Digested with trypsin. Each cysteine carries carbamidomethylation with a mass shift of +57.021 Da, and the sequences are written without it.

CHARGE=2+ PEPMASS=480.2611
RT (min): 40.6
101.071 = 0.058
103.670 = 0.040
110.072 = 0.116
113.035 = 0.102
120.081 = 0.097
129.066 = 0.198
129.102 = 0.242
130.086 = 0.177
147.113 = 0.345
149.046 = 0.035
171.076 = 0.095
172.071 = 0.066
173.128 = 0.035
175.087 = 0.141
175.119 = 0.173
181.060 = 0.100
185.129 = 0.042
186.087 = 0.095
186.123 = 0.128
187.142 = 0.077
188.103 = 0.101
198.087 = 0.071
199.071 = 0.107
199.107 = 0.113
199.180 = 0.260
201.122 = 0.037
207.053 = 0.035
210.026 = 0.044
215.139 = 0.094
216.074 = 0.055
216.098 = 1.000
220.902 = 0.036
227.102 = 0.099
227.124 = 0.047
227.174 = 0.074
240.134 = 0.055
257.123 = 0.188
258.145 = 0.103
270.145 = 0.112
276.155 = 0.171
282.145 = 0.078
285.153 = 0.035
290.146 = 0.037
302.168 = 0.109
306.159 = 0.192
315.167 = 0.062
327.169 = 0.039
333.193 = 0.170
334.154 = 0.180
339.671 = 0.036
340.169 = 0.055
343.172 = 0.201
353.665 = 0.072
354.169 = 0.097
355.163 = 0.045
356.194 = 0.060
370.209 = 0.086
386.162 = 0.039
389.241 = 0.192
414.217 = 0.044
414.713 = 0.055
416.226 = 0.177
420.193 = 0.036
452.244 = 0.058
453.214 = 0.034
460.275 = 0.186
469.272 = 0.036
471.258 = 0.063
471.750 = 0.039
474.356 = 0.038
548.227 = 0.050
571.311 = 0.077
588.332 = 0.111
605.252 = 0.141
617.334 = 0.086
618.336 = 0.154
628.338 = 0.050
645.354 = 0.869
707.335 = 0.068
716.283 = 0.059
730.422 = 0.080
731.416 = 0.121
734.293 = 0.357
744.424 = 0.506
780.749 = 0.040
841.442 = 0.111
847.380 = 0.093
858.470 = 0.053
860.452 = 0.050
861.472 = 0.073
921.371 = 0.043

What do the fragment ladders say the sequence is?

For the precursor at m/z 480.2611 in charge state 2+, the neutral mass is 958.508 Da.

y series, C-terminal end first, starting from the mass of water plus a proton (19.018):
y1 147.113: +128.095 = K
y2 276.155: +129.042 = E
y3 389.241: +113.086 = L/I
y4 460.275: +71.034 = A
y5 588.332: +128.057 = Q
y6 645.354: +57.022 = G
y7 744.424: +99.070 = V
y8 858.470: +114.046 = N
Delta mass, final y ion to intact peptide (MH+): 101.04 = T

Reading from the N-terminal end, the b series starts at a proton (1.007):
b2 216.098: +215.091 = maybe N + T, or Q + S; order not shown
b3 315.167: +99.069 = V

The assignment is TNVGQALEK, and calculation gives its mass as 958.508 Da. Caveat: nothing in these steps tells L from I.

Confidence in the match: secure, 99%
Peaks accounted for: y1 147.113, y2 276.155, y3 389.241, y4 460.275, y5 588.332, y6 645.354, y7 744.424, y8 858.470, b2 216.098, b3 315.167, y1-H2O 129.102, y1-NH3 130.086, y2-H2O 258.145, y5-NH3 571.311, y6-NH3 628.338, y8-NH3 841.442, b2-H2O 198.087, b2-NH3 199.071, b4-NH3 355.163, a2 188.103, p-H2O²⁺ 471.258, p-NH3²⁺ 471.750, int(AL) 185.129, int(GQ) 186.087, int(GQA) 257.123, int(VGQ) 285.153, int(VGQA) 356.194, int(GQAL) 370.209, Q immonium 101.071